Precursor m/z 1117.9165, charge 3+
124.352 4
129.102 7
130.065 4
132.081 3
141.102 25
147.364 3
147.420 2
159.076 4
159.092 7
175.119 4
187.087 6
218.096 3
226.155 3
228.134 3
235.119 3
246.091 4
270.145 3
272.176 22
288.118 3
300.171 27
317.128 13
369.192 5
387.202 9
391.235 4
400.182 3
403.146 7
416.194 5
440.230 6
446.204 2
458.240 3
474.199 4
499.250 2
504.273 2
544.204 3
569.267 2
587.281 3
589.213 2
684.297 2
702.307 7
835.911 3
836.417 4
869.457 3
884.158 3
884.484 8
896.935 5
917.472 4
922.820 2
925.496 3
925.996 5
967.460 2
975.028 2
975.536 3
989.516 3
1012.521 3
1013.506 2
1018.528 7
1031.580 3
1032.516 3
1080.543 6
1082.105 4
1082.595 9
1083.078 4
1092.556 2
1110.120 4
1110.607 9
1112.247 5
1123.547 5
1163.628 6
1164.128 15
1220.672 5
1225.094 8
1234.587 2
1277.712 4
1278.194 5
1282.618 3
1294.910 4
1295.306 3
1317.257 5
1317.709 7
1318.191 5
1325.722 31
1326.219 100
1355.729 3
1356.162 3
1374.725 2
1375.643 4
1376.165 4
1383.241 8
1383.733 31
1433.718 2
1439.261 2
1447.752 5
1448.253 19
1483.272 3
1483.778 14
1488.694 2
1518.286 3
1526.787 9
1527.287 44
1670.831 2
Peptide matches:
  LWSAEDPNLYTLVLTLKRDGKTEEMVSSR (90%)
Calculated mass: 3350.7180 Da
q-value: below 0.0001
From protein: beta-galactosidase (Amuc_0824, B2UQC2)
Position in protein: 366-394
Neutral mass: 3350.728 Da
Annotation:
mz,ion
159.092,Imm-W
175.119,y1
272.176,a2
288.118,int(SAE)
300.171,b2
369.192,b3-H2O
387.202,b3
403.146,int(SAED)
440.230,b4-H2O
458.240,b4
474.199,int(WSAE)
569.267,b5-H2O
587.281,b5
684.297,b6-H2O
702.307,b6
925.496,y16^2
925.996,y16^2 13C
975.028,y17^2
975.536,y17^2 13C
1031.580,y18^2
1082.105,y19^2
1112.247,prec-NH3^3
1123.547,y10
1163.628,y20^2
1164.128,y20^2 13C
1325.722,y23^2
1374.725,y24-NH3^2
1383.241,y24^2
1447.752,y25^2
1483.272,y26^2
1518.286,y27-NH3^2
1526.787,y27^2

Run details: Organism(s): Akkermansia muciniphila ATCC BAA-835. Sample conditions: strain: MucT (ATCC BAA-835); material: cells; medium: basal medium; treatment: vehicle control; time: 21 h. Cleaved with trypsin. Recorded with HCD fragmentation (instrument: Orbitrap Exploris 480).